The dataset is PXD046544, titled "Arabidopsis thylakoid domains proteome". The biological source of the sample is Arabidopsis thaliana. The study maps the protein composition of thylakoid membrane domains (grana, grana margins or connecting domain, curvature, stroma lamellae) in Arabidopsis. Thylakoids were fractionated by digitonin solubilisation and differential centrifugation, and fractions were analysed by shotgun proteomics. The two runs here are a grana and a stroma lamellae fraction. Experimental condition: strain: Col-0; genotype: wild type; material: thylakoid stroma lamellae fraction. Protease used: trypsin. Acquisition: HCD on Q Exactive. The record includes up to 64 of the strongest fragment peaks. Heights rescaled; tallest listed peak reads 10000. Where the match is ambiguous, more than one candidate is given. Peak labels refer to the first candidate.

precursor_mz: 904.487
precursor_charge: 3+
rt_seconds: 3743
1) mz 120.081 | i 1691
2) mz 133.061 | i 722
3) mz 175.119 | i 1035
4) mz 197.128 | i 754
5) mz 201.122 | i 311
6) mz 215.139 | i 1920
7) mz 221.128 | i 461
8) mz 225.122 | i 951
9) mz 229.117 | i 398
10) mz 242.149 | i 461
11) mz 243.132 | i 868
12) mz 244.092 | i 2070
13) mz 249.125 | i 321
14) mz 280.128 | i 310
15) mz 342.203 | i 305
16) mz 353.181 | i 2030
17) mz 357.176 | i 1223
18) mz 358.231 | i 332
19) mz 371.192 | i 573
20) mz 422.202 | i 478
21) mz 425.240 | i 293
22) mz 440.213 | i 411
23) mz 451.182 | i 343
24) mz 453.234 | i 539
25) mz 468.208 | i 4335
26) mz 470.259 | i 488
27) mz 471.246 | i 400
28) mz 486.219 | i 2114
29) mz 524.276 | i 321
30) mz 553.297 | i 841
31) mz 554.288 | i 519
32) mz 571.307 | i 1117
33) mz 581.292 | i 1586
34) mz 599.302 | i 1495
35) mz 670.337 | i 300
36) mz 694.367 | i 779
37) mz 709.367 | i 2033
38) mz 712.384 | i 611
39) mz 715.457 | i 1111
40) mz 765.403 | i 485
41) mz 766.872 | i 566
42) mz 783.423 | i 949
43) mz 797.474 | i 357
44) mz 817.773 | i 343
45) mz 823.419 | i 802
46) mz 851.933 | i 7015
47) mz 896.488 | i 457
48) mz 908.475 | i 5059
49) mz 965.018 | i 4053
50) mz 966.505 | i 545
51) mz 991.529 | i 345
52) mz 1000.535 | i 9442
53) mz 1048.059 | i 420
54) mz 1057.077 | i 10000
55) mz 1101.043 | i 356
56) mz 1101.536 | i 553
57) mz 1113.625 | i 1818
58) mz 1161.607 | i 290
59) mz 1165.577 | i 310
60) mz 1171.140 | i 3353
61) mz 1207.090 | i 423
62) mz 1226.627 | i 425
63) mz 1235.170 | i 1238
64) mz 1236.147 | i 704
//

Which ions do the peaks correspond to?
y1 +R	175.119
y6	715.457
y6 2+	358.231
y12 2+	709.367
y14 2+ +LD	823.419
y15 2+ +G	851.933
y16 2+ +L	908.475
y17 2+ +I	965.018
y18 2+ +A	1000.535
y19 2+ +I	1057.077
y20 2+ +I	1113.625
y21 2+ +D	1171.140
y22 2+ +Q	1235.170
b2 +EL	243.132
b3 +Q	371.192
b4 +D	486.219
b5 +I	599.302
b6 +I	712.384
b7 +A	783.423
y18-H2O 2+	991.529
b2-H2O	225.122
b3-H2O	353.181
b4-H2O	468.208
b5-H2O	581.292
a2	215.139
a5	571.307
int. LS	201.122
int. DI	229.117
int. LQ	242.149
int. QD	244.092
int. DII	342.203
int. LQD	357.176
int. LQDI	470.259
int. LDEL	471.246

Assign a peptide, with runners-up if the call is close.
ELQDIIAILGLDELSEEDRLTVAR
Match confidence: 0.99

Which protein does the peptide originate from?
ATP synthase subunit beta, chloroplastic (atpB, P19366), residues 400 to 423.

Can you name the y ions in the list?
y1, y6, y12, y14, y15, y16, y17, y18, y19, y20, y21 and y22.